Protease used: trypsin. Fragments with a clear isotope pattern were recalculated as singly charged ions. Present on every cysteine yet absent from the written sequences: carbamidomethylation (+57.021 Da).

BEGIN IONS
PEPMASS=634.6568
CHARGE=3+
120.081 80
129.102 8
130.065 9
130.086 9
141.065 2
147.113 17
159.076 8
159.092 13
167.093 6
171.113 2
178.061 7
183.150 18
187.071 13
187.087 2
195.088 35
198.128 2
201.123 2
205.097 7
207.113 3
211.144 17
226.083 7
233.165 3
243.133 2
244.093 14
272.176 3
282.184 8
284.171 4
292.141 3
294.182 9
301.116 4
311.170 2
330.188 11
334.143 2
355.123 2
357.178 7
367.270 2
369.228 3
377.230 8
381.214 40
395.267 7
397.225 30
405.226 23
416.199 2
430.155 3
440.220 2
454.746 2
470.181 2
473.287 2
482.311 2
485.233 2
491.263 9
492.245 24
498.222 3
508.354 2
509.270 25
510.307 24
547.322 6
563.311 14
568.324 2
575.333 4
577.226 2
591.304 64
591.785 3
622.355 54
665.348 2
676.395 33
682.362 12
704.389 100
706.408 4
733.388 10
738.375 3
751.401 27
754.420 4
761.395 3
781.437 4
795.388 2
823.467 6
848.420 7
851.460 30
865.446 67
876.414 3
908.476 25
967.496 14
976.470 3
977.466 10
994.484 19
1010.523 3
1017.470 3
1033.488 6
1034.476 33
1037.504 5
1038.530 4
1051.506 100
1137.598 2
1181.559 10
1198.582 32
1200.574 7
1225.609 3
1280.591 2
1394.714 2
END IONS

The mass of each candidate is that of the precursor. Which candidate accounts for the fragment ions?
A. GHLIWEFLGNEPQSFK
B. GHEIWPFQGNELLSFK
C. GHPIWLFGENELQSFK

GHPIWLFGENELQSFK, candidate C. The matched b and y ions number 5 for A, 5 for B and 19 for C.

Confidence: 99%
Matched peaks:
- 1051.51: y9
- 704.39: b6
- 120.08: immonium F
- 865.45: y7
- 591.30: b5
- 622.36: y5
- 381.21: y3
- 195.09: b2
- 676.40: a6
- 1034.48: y9-NH3
- 1198.58: y10
- 851.46: b7
- 397.23: internal PIW
- 751.40: y6
- 908.48: b8
- 509.27: y4
- 510.31: internal PIWL
- 492.25: y4-NH3
- 405.23: b4
- 994.48: y8
- 183.15: internal PI-CO
- 211.14: internal PI
- 147.11: y1
- 563.31: a5
- 244.09: internal EN
- 187.07: internal GE
- 159.09: immonium W
- 733.39: y6-H2O
- 1181.56: y10-NH3
- 977.47: y8-NH3
- 130.09: y1-NH3
- 491.26: y4-H2O
- 294.18: y2
- 129.10: y1-H2O
- 159.08: internal GE-CO
- 377.23: a4
- 848.42: y7-NH3
- 357.18: internal NEL
- 226.08: internal EN-H2O
- 205.10: internal FG
- 823.47: a7
- 167.09: a2
- 1033.49: y9-H2O
- 301.12: internal GEN
- 976.47: y8-H2O
- 430.16: internal GENE
- 292.14: b3
- 1280.59: b11
- 454.75: b8^2+
- 485.23: internal NELQ
- 334.14: internal FGE
- 243.13: internal EL